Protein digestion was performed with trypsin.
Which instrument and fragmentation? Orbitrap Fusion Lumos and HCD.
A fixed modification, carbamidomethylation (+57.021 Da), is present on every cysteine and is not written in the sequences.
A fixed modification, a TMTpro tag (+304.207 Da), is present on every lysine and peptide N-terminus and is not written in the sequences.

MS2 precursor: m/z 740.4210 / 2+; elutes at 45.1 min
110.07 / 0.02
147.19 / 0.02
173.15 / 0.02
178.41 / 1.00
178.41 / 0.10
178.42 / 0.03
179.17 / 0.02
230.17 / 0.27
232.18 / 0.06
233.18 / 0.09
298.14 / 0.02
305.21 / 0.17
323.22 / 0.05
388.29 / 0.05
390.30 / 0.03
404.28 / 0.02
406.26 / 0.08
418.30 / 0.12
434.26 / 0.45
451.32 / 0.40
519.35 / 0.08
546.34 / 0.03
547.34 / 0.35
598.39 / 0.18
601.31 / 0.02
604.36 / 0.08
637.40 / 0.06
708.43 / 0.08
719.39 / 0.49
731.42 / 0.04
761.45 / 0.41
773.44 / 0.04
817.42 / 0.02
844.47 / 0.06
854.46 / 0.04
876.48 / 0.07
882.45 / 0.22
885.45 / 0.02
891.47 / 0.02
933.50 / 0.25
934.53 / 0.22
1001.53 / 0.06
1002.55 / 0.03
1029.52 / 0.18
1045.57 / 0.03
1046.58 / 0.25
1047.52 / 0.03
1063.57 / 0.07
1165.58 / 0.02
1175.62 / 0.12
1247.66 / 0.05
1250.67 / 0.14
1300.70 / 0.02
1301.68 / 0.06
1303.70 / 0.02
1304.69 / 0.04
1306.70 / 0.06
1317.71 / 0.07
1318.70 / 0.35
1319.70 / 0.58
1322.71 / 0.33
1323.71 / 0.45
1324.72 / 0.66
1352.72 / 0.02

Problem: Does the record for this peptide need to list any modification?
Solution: Nope.

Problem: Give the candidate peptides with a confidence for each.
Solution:
  EIGDYFK (confidence 99%)

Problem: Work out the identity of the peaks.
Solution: b4+ 719.39 | b1+ 434.26 | y3+ 761.45 | y1+ 451.32 | b2+ 547.34 | y5+ 933.50 | y6+ 1046.58 | b5+ 882.45 | y2+ 598.39 | b6+ 1029.52 | tag ion 305.21 | a2+ 519.35 | a1+ 406.26 | b3+ 604.36 | y4+ 876.48 | a6+ 1001.53 | a5+ 854.46 | precursor-H2O++ 731.42
Looks chimeric with: LEPEAWK (2+), giving y2+ 637.40 | y3+ 708.43 | b4+ 773.44 | b5+ 844.47 | y5+ 934.53 | y6+ 1063.57